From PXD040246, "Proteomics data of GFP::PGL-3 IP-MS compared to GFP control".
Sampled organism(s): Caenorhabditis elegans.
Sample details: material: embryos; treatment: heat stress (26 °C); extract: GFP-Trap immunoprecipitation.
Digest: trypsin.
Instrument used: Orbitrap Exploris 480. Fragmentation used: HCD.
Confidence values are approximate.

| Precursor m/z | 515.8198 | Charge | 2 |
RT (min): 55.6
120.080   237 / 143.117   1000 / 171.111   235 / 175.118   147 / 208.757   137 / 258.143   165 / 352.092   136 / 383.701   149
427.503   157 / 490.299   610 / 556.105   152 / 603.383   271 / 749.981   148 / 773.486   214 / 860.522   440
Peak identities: 490.299 is y4, 603.383 is y5, 773.486 is y7, 860.522 is y8, 171.111 is b2, 258.143 is b3, 143.117 is a2, 120.080 is immonium F
Peptide: GISGLLPFVK 0.90
Modifications: none | Bond coverage: 4 of 9 | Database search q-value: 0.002 | Measured neutral mass: 1029.625 Da